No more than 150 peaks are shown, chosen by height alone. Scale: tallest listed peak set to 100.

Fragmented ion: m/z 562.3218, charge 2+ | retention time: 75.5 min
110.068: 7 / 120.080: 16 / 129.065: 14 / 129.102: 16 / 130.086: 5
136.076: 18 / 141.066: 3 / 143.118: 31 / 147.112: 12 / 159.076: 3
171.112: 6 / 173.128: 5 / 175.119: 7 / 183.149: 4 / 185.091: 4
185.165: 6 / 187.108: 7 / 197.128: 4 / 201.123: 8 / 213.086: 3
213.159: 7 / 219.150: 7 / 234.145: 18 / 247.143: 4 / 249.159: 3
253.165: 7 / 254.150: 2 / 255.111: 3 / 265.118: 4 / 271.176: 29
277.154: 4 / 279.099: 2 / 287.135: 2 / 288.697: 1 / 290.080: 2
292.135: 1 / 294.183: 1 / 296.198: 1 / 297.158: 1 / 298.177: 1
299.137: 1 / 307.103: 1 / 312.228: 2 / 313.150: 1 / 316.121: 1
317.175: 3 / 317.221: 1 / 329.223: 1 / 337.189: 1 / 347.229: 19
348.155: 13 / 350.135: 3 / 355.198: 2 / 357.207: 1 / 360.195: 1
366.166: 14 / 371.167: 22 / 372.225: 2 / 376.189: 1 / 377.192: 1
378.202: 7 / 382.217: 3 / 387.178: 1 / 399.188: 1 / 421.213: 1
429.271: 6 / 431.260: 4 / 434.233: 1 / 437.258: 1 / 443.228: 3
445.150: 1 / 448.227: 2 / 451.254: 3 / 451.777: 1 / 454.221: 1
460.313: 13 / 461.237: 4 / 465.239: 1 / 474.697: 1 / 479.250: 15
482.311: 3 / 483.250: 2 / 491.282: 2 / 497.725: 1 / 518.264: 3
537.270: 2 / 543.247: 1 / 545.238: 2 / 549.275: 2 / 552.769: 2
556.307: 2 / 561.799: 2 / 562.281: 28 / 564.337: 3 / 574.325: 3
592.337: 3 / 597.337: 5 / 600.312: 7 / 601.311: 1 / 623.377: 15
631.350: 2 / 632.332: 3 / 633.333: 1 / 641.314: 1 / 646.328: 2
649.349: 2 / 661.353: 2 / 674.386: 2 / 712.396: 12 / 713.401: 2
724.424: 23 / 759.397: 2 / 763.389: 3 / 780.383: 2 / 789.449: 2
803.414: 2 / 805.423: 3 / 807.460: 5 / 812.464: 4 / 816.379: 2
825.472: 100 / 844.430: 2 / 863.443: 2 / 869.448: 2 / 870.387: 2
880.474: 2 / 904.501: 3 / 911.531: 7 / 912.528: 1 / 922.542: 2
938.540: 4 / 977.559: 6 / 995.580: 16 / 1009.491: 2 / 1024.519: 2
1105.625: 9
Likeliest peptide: GAGLTTYLLSK
How sure: near certain, 99%
Precursor mass error: +0.5 ppm
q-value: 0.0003
Order not shown by the fragments: G1-A2, G3-L4
Assigned peaks:
- b2, 129.065
- y1-H2O, 129.102
- y1-NH3, 130.086
- immonium Y, 136.076
- y1, 147.112
- y2, 234.145
- y3, 347.229
- internal-TTY-H2O, 348.155
- internal-TYL-H2O, 360.195
- internal-TTY, 366.166
- internal-TYL, 378.202
- y4, 460.313
- internal-LTTY, 479.250
- y5, 623.377
- y6, 724.424
- b8-H2O, 759.397
- y7-H2O, 807.460
- y7, 825.472
- y9-H2O, 977.559
- y9, 995.580

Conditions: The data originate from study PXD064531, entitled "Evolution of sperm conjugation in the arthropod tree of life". Conditions of this sample: organism: Cuerna striata; material: spermatostyles (pooled from several males); extract: SDS-PAGE gel slice, in-gel tryptic digest; fraction: gel slice 4. Protein cleavage by trypsin. Acquisition instrument: Orbitrap Fusion Lumos.